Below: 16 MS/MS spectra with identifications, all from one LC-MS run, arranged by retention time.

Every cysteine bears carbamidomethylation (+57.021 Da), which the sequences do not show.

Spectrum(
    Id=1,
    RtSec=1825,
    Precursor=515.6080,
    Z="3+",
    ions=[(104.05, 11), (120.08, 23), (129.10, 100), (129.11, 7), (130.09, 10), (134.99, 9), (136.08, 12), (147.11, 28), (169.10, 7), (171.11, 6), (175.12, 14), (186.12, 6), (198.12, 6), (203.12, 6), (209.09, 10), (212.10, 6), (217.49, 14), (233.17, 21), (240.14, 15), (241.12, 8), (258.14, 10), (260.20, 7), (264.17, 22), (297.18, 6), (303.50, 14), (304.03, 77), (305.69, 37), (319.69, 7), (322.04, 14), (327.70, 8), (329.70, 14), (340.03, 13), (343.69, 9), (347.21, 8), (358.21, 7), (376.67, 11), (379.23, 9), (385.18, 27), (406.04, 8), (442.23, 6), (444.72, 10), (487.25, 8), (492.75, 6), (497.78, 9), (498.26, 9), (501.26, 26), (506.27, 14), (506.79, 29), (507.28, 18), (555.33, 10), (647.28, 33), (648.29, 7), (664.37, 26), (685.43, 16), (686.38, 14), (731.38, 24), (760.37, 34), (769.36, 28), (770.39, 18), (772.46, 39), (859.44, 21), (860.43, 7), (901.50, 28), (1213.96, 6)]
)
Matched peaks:
147.11 → y1 +K
358.21 → y3 +NP
487.25 → y4 +E
647.28 → y5 +C
760.37 → y6 +I
859.44 → y7 +V
555.33 → b5
686.38 → b6 +M
343.69 → b6²⁺
129.10 → y1-H2O
130.09 → y1-NH3
129.11 → a1
104.05 → Imm-M
Candidate: RKGNVMVICENPK
Confidence: 0.99
Protein match: Large ribosomal subunit protein bL36 (rpmJ, A0A3D9HUN1)

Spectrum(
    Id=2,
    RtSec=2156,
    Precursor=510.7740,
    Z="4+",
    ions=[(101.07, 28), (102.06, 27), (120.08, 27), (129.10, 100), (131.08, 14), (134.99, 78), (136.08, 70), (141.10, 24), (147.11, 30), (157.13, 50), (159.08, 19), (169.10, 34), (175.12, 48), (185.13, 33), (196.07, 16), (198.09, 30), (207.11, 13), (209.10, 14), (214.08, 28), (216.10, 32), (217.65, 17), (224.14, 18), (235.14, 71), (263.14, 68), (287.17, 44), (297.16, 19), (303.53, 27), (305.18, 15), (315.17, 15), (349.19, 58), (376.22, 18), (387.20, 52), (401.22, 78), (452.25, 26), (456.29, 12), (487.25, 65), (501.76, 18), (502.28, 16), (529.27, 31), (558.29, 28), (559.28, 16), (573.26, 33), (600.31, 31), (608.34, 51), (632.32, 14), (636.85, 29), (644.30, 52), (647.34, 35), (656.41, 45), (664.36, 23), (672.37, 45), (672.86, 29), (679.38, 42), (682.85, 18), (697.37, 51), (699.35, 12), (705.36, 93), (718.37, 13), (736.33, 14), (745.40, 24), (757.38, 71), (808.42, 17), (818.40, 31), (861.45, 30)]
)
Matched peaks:
175.12 → y1 +R
401.22 → y3 +PE
529.27 → y4 +Q
600.31 → y5 +A
697.37 → y6 +P
349.19 → y6²⁺
456.29 → b4
656.41 → b6 +SI
636.85 → b11²⁺
672.37 → b12²⁺ +A
101.07 → Imm-Q
102.06 → Imm-E
Candidate: RVSLSIKETEEAPAQPER
Confidence: 0.99
Protein match: 30S ribosomal protein S1 (rpsA, A0ABT6THN4)

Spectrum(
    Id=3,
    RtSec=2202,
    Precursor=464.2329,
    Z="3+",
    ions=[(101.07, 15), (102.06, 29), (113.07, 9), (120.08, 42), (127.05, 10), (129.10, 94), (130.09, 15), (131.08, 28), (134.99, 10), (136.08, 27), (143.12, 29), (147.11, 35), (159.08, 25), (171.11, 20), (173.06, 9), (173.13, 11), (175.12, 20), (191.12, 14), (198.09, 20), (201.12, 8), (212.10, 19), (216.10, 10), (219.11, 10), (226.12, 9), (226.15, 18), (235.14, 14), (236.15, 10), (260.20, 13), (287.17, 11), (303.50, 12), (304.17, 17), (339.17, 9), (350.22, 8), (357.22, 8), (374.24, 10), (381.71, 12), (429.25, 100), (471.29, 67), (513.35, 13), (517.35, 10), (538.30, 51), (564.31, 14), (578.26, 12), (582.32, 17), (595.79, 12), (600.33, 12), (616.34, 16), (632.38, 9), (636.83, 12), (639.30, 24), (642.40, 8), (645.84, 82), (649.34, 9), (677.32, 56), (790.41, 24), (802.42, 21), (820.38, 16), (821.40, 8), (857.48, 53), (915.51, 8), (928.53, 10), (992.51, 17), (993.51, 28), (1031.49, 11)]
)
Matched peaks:
147.11 → y1 +K
513.35 → y4 +PIR
642.40 → y5 +E
802.42 → y6 +C
915.51 → y7 +L
595.79 → y9²⁺ +DC
639.30 → y10²⁺ +S
201.12 → b2 +LS
129.10 → y1-H2O
130.09 → y1-NH3
173.13 → a2
102.06 → Imm-E
Candidate: LSDCLCEPIRK
Confidence: 0.90
Protein match: Tail tape measure protein (KB449_26435, A0ABT6TQD1)
Probable co-eluting peptide: VYREEIEPNLK (3+), giving y2 260.20, y3 374.24, y4 471.29, y5 600.33, b5 677.32, b6 790.41

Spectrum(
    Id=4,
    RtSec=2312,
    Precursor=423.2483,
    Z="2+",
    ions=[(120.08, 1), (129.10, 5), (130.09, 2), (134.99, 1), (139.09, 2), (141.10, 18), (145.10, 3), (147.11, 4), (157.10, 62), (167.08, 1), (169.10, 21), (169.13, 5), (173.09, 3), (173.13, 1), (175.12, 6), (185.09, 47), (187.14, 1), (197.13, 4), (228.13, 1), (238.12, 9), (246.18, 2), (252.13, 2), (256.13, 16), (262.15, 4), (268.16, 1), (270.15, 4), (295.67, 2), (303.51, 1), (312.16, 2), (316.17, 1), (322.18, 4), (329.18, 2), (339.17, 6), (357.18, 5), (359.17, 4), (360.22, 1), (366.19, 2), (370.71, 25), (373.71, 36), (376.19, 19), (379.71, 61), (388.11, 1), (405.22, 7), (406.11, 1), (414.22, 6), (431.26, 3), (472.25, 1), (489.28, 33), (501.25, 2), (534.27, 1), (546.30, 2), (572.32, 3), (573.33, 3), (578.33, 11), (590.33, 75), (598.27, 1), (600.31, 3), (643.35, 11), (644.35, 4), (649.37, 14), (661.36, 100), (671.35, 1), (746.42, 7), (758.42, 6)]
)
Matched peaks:
147.11 → y1 +K
246.18 → y2 +V
360.22 → y3 +N
431.26 → y4 +A
578.33 → y5 +F
649.37 → y6 +A
746.42 → y7 +P
373.71 → y7²⁺
197.13 → b2 +VP
268.16 → b3 +A
600.31 → b6 +FAN
129.10 → y1-H2O
130.09 → y1-NH3
169.13 → a2
572.32 → a6
120.08 → Imm-F
Candidate: VPAFANVK
Confidence: 0.90
Protein match: Peptide ABC transporter substrate-binding protein (KB449_21935, A0ABT6TL90)

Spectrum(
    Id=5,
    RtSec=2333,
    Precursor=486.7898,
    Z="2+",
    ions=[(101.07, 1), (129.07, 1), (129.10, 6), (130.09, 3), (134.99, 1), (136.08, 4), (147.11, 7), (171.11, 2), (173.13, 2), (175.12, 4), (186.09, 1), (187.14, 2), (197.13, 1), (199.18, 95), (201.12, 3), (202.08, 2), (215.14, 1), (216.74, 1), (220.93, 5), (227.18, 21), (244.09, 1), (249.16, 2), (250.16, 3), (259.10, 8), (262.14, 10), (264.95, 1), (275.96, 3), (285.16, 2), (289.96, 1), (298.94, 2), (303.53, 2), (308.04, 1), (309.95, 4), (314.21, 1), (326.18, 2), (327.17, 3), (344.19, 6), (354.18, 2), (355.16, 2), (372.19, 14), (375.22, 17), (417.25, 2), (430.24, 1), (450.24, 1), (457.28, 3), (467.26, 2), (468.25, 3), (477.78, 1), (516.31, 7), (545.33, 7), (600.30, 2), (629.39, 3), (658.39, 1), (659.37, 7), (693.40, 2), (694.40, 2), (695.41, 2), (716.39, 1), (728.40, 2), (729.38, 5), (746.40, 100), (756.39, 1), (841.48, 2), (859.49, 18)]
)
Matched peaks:
147.11 → y1 +K
262.14 → y2 +D
375.22 → y3 +I
545.33 → y5 +GI
659.37 → y6 +N
746.40 → y7 +S
859.49 → y8 +I
227.18 → b2 +II
314.21 → b3 +S
129.10 → y1-H2O
130.09 → y1-NH3
728.40 → y7-H2O
729.38 → y7-NH3
841.48 → y8-H2O
467.26 → b5-H2O
468.25 → b5-NH3
199.18 → a2
477.78 → parent-H2O²⁺
171.11 → internal-GI
173.13 → internal-IS-CO
201.12 → internal-IS
202.08 → internal-SN
259.10 → internal-SNG
285.16 → internal-NGI
372.19 → internal-ISNG
Candidate: IISNGIIDK
Confidence: 0.99
Protein match: DNA-directed RNA polymerase subunit beta (rpoB, A0ABT6T956)

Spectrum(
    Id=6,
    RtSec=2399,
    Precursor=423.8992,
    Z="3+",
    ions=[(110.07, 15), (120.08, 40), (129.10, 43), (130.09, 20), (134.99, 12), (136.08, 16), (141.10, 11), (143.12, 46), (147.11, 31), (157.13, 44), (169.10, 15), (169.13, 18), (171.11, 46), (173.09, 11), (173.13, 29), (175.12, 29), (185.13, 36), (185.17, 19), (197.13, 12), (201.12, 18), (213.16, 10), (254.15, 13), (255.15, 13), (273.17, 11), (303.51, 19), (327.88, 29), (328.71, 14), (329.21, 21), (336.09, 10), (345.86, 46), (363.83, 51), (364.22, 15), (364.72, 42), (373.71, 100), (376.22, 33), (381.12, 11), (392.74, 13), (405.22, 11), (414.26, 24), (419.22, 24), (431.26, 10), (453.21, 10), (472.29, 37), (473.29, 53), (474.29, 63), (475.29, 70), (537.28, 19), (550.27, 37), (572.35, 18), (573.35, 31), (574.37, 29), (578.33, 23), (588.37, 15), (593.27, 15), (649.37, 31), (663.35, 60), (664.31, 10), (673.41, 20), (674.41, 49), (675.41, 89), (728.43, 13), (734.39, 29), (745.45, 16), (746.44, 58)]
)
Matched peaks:
147.11 → y1 +K
376.22 → y4 +GAT
475.29 → y5 +V
588.37 → y6 +L
746.44 → y8 +SA
453.21 → b4
129.10 → y1-H2O
130.09 → y1-NH3
728.43 → y8-H2O
364.72 → y8-H2O²⁺
593.27 → b6-H2O
110.07 → Imm-H
Candidate: HESVASALVGATK
Confidence: 0.99
Protein match: Aldo/keto reductase family protein (KB449_13680, A0ABT6THG2)

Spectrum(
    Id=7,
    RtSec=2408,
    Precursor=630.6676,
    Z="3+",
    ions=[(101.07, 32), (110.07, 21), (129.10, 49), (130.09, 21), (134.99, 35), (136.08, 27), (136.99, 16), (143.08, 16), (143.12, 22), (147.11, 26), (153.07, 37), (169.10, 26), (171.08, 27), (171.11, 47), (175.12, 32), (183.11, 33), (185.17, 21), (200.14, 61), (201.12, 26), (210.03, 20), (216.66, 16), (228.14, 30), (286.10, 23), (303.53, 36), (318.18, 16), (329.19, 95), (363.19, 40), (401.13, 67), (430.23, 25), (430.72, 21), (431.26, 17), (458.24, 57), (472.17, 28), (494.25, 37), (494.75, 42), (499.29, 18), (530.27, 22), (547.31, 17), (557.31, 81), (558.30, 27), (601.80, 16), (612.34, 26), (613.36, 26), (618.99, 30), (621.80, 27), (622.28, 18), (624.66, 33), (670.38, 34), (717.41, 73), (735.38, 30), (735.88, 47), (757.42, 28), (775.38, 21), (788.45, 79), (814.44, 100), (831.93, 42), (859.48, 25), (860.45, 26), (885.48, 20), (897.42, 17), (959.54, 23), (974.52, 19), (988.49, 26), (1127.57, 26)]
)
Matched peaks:
175.12 → y1 +R
329.19 → y3 +PG
458.24 → y4 +E
557.31 → y5 +V
670.38 → y6 +L
757.42 → y7 +S
814.44 → y8 +G
885.48 → y9 +A
1127.57 → y11 +NQ
775.38 → y15²⁺
831.93 → y16²⁺ +L
228.14 → b2 +QV
430.23 → b8-H2O²⁺
430.72 → b8-NH3²⁺
988.49 → b9-NH3
494.25 → b9-H2O²⁺
494.75 → b9-NH3²⁺
530.27 → b10-NH3²⁺
601.80 → b12-H2O²⁺
101.07 → a1
200.14 → a2
624.66 → parent-H2O³⁺
143.12 → internal-LG-CO
171.11 → internal-LG
183.11 → internal-SL-H2O
201.12 → internal-SL
110.07 → Imm-H
Candidate: QVLGEHVNQAGSLVEPGR
Confidence: 0.99
Protein match: Alanine--tRNA ligase (alaS, A0ABT6TIS6)

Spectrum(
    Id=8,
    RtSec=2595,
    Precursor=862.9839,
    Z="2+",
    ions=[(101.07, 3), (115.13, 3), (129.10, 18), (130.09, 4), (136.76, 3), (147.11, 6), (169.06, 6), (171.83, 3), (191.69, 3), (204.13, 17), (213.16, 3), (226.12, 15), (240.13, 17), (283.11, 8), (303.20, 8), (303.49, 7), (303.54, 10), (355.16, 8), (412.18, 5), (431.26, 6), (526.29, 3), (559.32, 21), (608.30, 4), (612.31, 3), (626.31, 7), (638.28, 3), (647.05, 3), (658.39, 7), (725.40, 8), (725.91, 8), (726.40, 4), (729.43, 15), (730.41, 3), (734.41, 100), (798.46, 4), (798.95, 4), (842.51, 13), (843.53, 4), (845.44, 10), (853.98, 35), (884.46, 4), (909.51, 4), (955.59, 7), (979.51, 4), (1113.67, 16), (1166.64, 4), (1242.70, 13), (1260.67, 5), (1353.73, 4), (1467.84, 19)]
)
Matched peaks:
147.11 → y1 +K
204.13 → y2 +G
303.20 → y3 +V
431.26 → y5 +GA
559.32 → y7 +GA
658.39 → y8 +V
729.43 → y9 +A
842.51 → y10 +I
955.59 → y11 +I
1113.67 → y13 +GT
1242.70 → y14 +E
734.41 → y16²⁺ +PQ
798.46 → y17²⁺ +K
1166.64 → b11
129.10 → y1-H2O
130.09 → y1-NH3
1353.73 → y15-NH3
725.40 → y16-H2O²⁺
725.91 → y16-NH3²⁺
240.13 → b2-H2O
979.51 → b9-NH3
853.98 → parent-H2O²⁺
226.12 → internal-PQ
355.16 → internal-PQE
412.18 → internal-PQEG
626.31 → internal-PQEGTI
101.07 → Imm-Q
Candidate: EKPQEGTIIAVGAGAVGK
Confidence: 0.99
Protein match: Co-chaperonin GroES (groES, A0ABT6TBL6)

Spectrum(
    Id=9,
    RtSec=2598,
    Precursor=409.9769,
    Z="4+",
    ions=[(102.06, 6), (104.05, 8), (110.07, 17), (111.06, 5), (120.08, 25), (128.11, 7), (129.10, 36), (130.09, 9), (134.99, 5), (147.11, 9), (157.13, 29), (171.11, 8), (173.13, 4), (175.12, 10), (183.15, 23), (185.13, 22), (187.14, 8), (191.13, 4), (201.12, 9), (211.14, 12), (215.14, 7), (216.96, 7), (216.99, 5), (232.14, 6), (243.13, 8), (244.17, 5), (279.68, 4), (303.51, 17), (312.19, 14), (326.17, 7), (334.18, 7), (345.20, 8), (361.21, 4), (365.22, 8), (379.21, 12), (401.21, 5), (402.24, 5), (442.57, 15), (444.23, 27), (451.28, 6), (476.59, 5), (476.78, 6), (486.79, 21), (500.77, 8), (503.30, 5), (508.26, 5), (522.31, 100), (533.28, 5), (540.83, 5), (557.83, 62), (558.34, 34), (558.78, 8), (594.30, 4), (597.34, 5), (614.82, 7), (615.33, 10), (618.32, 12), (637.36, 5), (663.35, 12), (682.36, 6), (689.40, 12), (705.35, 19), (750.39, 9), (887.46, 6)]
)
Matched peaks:
175.12 → y1 +R
232.14 → y2 +G
379.21 → y3 +F
508.26 → y4 +E
750.39 → y6 +NK
887.46 → y7 +H
444.23 → y7²⁺
500.77 → y8²⁺ +I
334.18 → y8³⁺
614.82 → y10²⁺ +LD
663.35 → y11²⁺ +P
442.57 → y11³⁺
211.14 → b2 +PL
312.19 → b3 +T
637.36 → b6 +PLD
183.15 → a2
326.17 → internal-PLD
102.06 → Imm-E
110.07 → Imm-H
120.08 → Imm-F
615.33 → y10²⁺ M+1
Candidate: PLTPLDIHNKEFGR
Confidence: 0.99
Protein match: DivIVA domain-containing protein (KB449_16310, A0ABT6TIA2)

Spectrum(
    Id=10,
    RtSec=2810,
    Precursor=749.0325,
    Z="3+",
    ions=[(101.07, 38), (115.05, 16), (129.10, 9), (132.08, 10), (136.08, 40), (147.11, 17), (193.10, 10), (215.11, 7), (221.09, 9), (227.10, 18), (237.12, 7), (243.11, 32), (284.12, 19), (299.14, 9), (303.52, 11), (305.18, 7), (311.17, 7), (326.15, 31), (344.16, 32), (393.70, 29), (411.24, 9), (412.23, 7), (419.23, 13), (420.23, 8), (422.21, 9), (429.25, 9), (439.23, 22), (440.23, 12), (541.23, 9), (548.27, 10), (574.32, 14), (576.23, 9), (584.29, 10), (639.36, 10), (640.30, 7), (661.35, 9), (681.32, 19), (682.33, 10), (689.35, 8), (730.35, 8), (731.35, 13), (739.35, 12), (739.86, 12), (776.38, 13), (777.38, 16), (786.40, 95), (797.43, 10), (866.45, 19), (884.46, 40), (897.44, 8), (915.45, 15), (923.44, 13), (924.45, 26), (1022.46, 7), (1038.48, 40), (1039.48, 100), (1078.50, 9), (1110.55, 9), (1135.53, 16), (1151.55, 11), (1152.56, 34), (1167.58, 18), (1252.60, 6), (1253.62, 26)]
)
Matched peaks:
147.11 → y1 +K
574.32 → y5
689.35 → y6 +D
786.40 → y7 +P
393.70 → y7²⁺
915.45 → y8 +E
1078.50 → y9 +Y
1135.53 → y10 +G
681.32 → y12²⁺ +PE
639.36 → b6
797.43 → b8 +SA
884.46 → b9 +S
1110.55 → b11 +PE
1167.58 → b12 +G
584.29 → b12²⁺
730.35 → b14²⁺ +YE
129.10 → y1-H2O
897.44 → y8-H2O
866.45 → b9-H2O
284.12 → internal-PEG
541.23 → internal-PDAEQ
576.23 → internal-PEGYE
640.30 → internal-PDAEQV
101.07 → Imm-Q
136.08 → Imm-Y
Candidate: LGIHFASASPEGYEPDAEQVK
Confidence: 0.99
Protein match: Ornithine carbamoyltransferase (argF, A0ABT6TU46)
Probable co-eluting peptide: GGQTIDFDLENGTK (2+), giving b2 115.05, b3 243.11, y3 305.18, b4 344.16, y5 548.27, y6 661.35, y7 776.38, y8 923.44, y9 1038.48, y10 1151.55, y11 1252.60

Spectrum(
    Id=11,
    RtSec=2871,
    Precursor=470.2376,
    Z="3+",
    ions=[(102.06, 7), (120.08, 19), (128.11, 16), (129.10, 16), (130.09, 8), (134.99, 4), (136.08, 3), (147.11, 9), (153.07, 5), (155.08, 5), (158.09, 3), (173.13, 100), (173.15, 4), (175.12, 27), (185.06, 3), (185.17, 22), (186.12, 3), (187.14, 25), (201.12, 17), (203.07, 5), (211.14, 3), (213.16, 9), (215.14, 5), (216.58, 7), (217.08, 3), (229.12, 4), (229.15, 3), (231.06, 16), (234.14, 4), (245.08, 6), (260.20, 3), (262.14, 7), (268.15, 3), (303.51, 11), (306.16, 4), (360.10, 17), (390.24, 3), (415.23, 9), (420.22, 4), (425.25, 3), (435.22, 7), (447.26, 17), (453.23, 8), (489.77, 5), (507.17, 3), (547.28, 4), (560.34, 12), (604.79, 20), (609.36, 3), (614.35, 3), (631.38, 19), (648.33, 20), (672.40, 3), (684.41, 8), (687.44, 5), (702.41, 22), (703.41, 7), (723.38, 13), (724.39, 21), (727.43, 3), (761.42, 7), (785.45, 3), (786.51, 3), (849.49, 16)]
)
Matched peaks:
147.11 → y1 +K
262.14 → y2 +D
390.24 → y3 +K
447.26 → y4 +G
560.34 → y5 +L
631.38 → y6 +A
702.41 → y7 +A
849.49 → y8 +F
425.25 → y8²⁺
489.77 → y9²⁺ +E
547.28 → y10²⁺ +D
604.79 → y11²⁺ +D
201.12 → b2 +SL
129.10 → y1-H2O
130.09 → y1-NH3
614.35 → y6-NH3
684.41 → y7-H2O
173.13 → a2
186.12 → internal-GK
203.07 → internal-DD-CO
217.08 → internal-DE-CO
229.12 → internal-LD
231.06 → internal-DD
245.08 → internal-DE
360.10 → internal-DDE
507.17 → internal-DDEF
102.06 → Imm-E
120.08 → Imm-F
Candidate: SLDDEFAALGKDK
Confidence: 0.99
Protein match: PspA/IM30 family protein (KB449_35265, A0ABT6TVK7)

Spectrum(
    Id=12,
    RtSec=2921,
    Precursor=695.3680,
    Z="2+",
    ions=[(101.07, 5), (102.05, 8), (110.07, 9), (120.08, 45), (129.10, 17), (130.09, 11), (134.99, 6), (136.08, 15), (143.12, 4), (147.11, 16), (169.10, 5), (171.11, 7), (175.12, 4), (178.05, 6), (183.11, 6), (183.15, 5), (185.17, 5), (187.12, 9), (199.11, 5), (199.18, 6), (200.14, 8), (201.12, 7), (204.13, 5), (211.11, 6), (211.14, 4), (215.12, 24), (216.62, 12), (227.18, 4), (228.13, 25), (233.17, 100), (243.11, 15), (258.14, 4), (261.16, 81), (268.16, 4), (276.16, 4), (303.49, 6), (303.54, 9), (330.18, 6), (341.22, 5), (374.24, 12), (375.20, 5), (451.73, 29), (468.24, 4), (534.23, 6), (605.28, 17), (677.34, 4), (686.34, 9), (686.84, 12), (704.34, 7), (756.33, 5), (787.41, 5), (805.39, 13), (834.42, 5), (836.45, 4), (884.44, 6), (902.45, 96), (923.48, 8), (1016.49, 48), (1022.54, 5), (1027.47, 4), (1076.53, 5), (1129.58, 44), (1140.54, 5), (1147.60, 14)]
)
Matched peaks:
147.11 → y1 +K
276.16 → y2 +E
605.28 → y5 +AEE
704.34 → y6 +V
805.39 → y7 +T
902.45 → y8 +P
451.73 → y8²⁺
1016.49 → y9 +N
1129.58 → y10 +I
261.16 → b2 +FI
374.24 → b3 +I
129.10 → y1-H2O
130.09 → y1-NH3
258.14 → y2-H2O
884.44 → y8-H2O
233.17 → a2
143.12 → internal-VA-CO
171.11 → internal-VA
183.11 → internal-TV-H2O
199.11 → internal-PT
199.18 → internal-II-CO
200.14 → internal-IN-CO
201.12 → internal-TV
227.18 → internal-II
228.13 → internal-IN
341.22 → internal-IIN
102.05 → Imm-E
120.08 → Imm-F
Candidate: FIINPTVAEEEK
Confidence: 0.99
Protein match: Polyribonucleotide nucleotidyltransferase (pnp, A0ABT6TIN8)

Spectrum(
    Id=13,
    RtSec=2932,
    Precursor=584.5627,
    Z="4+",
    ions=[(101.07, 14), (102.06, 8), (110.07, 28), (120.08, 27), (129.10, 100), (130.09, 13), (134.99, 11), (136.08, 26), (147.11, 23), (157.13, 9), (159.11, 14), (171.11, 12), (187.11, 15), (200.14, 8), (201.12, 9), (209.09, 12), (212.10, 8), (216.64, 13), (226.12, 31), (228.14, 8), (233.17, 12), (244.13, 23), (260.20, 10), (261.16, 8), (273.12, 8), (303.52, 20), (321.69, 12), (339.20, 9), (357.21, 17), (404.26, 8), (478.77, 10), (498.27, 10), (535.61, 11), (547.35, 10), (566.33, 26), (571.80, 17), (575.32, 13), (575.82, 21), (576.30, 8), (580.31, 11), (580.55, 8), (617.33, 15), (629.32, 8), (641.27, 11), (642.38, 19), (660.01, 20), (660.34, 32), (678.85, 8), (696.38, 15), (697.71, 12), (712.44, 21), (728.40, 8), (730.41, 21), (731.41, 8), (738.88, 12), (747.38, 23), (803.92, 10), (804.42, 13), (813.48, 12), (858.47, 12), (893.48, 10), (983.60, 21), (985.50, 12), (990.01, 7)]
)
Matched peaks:
147.11 → y1 +K
731.41 → y6
804.42 → y13²⁺
990.01 → y17²⁺
660.34 → y17³⁺
244.13 → b2 +DK
357.21 → b3 +L
629.32 → b6 +SGQ
728.40 → b7 +V
738.88 → b13²⁺
535.61 → b14³⁺ +Q
129.10 → y1-H2O
130.09 → y1-NH3
226.12 → b2-H2O
339.20 → b3-H2O
580.31 → parent-NH3⁴⁺
273.12 → internal-SGQ
101.07 → Imm-Q
102.06 → Imm-E
110.07 → Imm-H
120.08 → Imm-F
580.55 → parent-NH3⁴⁺ M+1
Candidate: DKLSGQVLHVDFHQINLDEK
Confidence: 0.90
Protein match: Large ribosomal subunit protein bL25 (rplY, A0ABT6TT01)

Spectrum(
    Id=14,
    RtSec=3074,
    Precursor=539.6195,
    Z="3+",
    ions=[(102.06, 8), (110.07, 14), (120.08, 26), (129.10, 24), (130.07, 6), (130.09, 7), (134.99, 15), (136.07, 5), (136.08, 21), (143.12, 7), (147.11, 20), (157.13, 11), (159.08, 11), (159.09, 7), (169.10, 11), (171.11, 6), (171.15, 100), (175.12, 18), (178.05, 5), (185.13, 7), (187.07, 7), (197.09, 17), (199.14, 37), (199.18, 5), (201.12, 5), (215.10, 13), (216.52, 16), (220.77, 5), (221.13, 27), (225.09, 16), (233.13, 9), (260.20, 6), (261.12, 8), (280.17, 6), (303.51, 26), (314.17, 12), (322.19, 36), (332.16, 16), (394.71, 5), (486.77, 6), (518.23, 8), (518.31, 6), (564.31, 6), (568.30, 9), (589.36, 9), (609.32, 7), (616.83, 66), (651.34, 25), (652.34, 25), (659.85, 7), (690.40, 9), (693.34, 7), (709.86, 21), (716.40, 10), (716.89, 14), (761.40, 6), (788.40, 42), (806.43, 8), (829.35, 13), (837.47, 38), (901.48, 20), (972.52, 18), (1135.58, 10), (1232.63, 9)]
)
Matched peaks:
175.12 → y1 +R
322.19 → y2 +F
564.31 → y4 +LE
651.34 → y5 +S
788.40 → y6 +H
394.71 → y6²⁺
901.48 → y7 +L
972.52 → y8 +A
486.77 → y8²⁺
1135.58 → y9 +Y
568.30 → y9²⁺
1232.63 → y10 +P
616.83 → y10²⁺
652.34 → y11²⁺ +A
709.86 → y12²⁺ +D
199.14 → b2 +VV
314.17 → b3 +D
171.15 → a2
157.13 → internal-AL-CO
159.08 → internal-DA-CO
169.10 → internal-AP
185.13 → internal-AL
187.07 → internal-DA
201.12 → internal-SL
215.10 → internal-VD
233.13 → internal-PY-CO
261.12 → internal-PY
332.16 → internal-APY
102.06 → Imm-E
110.07 → Imm-H
120.08 → Imm-F
136.08 → Imm-Y
Candidate: VVDAPYALHSLEFR
Confidence: 0.99
Protein match: Peptidase M20 domain-containing protein 2 (KB449_20870, A0ABT6TKQ4)

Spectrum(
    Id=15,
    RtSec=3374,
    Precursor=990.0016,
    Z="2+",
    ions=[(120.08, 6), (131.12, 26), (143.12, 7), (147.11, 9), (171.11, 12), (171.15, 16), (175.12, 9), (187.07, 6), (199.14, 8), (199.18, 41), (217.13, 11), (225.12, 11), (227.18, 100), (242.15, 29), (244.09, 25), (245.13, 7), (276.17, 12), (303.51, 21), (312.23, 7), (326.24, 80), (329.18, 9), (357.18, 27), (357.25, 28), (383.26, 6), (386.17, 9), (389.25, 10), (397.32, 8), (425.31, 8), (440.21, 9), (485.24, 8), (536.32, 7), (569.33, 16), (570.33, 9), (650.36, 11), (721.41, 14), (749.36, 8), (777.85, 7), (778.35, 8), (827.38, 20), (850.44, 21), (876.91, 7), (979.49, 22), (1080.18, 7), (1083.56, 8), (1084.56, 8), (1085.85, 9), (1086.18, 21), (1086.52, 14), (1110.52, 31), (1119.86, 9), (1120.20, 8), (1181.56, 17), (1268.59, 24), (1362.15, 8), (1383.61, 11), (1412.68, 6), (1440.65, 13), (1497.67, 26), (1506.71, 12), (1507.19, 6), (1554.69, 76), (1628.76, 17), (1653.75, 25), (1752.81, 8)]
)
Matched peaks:
175.12 → y1 +R
276.17 → y2 +T
389.25 → y3 +L
536.32 → y4 +F
650.36 → y5 +N
721.41 → y6 +A
850.44 → y7 +E
979.49 → y8 +E
1110.52 → y9 +M
1181.56 → y10 +A
1268.59 → y11 +S
1383.61 → y12 +D
1440.65 → y13 +G
1497.67 → y14 +G
1554.69 → y15 +G
777.85 → y15²⁺
1653.75 → y16 +V
827.38 → y16²⁺
1752.81 → y17 +V
876.91 → y17²⁺
227.18 → b2 +II
326.24 → b3 +V
425.31 → b4 +V
199.18 → a2
397.32 → a4
171.15 → internal-VV-CO
199.14 → internal-VV
312.23 → internal-IVV
120.08 → Imm-F
778.35 → y15²⁺ M+1
Candidate: IIVVGGGDSAMEEANFLTR
Confidence: 0.99

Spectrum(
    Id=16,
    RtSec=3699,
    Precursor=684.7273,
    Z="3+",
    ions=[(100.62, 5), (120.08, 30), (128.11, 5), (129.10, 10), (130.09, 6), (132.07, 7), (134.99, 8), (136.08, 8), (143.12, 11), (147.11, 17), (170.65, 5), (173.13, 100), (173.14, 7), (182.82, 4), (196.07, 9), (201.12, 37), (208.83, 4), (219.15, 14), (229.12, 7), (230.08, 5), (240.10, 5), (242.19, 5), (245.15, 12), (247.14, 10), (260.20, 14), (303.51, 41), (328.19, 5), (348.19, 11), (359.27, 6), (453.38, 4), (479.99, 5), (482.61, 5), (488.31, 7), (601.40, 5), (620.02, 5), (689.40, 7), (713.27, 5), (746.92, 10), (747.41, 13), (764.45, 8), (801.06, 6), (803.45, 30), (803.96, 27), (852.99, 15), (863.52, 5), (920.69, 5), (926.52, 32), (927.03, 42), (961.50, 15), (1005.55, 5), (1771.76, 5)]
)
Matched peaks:
147.11 → y1 +K
260.20 → y2 +L
359.27 → y3 +V
488.31 → y4 +E
863.52 → y7 +IYV
689.40 → y12²⁺
746.92 → y13²⁺ +D
803.45 → y14²⁺ +L
852.99 → y15²⁺ +V
926.52 → y16²⁺ +F
201.12 → b2 +SI
348.19 → b3 +F
129.10 → y1-H2O
130.09 → y1-NH3
242.19 → y2-H2O
173.13 → a2
219.15 → internal-FV-CO
229.12 → internal-LD
247.14 → internal-FV
328.19 → internal-VLD
120.08 → Imm-F
136.08 → Imm-Y
927.03 → y16²⁺ M+1
Candidate: SIFVLDASDKIIYVEVLK
Confidence: 0.99
Protein match: Thiol peroxidase (tpx, A0ABT6TDM3)

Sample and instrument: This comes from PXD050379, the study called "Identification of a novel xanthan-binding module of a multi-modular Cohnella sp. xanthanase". The sample was obtained from Cohnella sp. A xanthan-degrading Cohnella sp. isolate from spoiled food thickener was grown on LB, glucose mineral medium or xanthan mineral medium. Culture supernatant secretomes (three biological replicates per medium) were compared by label-free proteomics to find xanthan-induced enzymes, leading to the xanthanase CspXan9 and its novel CBM66 xanthan-binding module. The sample: strain: 56 VKM B-36720; genome: JAZDQE000000000; material: culture supernatant (secretome); extract: in-gel tryptic digest. The enzyme used for digestion was trypsin. Fragmentation by HCD; spectra measured on Q Exactive HF.